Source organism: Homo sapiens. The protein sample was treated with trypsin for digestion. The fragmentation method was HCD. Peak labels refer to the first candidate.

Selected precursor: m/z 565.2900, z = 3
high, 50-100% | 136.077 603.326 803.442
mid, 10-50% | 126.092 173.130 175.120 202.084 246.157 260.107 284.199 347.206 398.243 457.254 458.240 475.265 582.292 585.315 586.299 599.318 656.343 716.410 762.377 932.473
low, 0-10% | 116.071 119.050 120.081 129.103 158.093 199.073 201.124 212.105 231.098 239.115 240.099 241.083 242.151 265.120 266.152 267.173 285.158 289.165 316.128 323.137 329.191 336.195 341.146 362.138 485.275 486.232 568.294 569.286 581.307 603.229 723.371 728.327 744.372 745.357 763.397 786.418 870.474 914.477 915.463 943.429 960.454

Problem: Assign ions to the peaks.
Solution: 175.12 -> y1, 246.16 -> y2, 347.21 -> y3, 475.27 -> y4, 603.33 -> y5, 716.41 -> y6, 803.44 -> y7, 284.20 -> b2, 398.24 -> b3, 485.28 -> b4, 599.32 -> b5, 762.38 -> b6, 158.09 -> y1-NH3, 329.19 -> y3-H2O, 457.25 -> y4-H2O, 458.24 -> y4-NH3, 585.32 -> y5-H2O, 586.30 -> y5-NH3, 786.42 -> y7-NH3, 914.48 -> y8-H2O, 915.46 -> y8-NH3, 267.17 -> b2-NH3, 581.31 -> b5-H2O, 582.29 -> b5-NH3, 744.37 -> b6-H2O, 745.36 -> b6-NH3, 960.45 -> b8-H2O, 173.13 -> int SI-CO, 201.12 -> int SI, 202.08 -> int NS, 242.15 -> int IQ, 316.13 -> int NSN, 136.08 -> imm Y

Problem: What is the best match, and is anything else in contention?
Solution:
* (ac)-LKNSNYESIQQTAR (secure)

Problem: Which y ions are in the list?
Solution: y1, y2, y3, y4, y5, y6 and y7.

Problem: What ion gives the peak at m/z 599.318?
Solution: That peak, m/z 599.318, is b5: the first 5 residues (LKNSN), charge 1+.

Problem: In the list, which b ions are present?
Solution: b2, b3, b4, b5 and b6.

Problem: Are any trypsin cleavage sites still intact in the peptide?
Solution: The enzyme failed to cut after K2, giving a count of 1.